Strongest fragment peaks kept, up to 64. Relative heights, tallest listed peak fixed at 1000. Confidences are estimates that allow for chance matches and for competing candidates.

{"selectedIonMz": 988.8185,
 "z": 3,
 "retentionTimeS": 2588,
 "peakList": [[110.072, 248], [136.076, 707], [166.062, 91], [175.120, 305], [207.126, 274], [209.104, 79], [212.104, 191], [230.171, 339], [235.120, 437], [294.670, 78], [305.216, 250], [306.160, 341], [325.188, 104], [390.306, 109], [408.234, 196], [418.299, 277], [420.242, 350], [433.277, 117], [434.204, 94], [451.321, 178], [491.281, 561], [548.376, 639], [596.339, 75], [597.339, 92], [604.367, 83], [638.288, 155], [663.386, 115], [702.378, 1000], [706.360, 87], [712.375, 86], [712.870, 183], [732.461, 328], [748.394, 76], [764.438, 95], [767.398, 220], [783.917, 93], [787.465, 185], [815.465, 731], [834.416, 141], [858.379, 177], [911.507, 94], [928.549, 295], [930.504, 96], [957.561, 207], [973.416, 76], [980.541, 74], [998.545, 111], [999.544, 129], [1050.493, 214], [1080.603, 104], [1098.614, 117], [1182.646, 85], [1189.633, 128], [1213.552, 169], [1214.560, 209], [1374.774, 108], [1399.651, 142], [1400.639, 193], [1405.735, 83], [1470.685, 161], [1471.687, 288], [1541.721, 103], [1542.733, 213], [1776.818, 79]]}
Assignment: [TMTpro]-DAPNLIC[Carbamidomethyl]TPHAAWYSEQASIEMR - 99%
Mods: a TMTpro tag on the N-terminus and carbamidomethylation on C7; Molecular formula: C123[13C]7H199N33[15N]2O40S2; Precursor mass error: +3.6 ppm; Backbone bonds with an ion: 15 of 22; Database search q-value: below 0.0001; Source protein: C-terminal-binding protein 1 (Ctbp1, O88712); Measured neutral mass: 2963.434 Da
Interpreted peaks: 175.120 y1+, 306.160 y2+, 706.360 y6+, 834.416 y7+, 1050.493 y9+, 1213.552 y10+, 1399.651 y11+, 1470.685 y12+, 1541.721 y13+, 420.242 b1+, 491.281 b2+, 702.378 b4+, 815.465 b5+, 928.549 b6+, 1189.633 b8+, 712.375 b10++, 209.104 y3-H2O++, 911.507 b6-NH3+, 1405.735 b10-H2O+, 787.465 a5+, 207.126 PH-CO internal, 212.104 PN internal, 235.120 PH internal, 325.188 PNL internal, 110.072 immonium H, 136.076 immonium Y, 305.216 cleaved tag, 1214.560 y10+ isotope

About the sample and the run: In terms of species, the sample is from Mus musculus. Recorded for this sample: material: medial prefrontal cortex. Proteins were cut into peptides with trypsin. Data were collected on Orbitrap Fusion Lumos.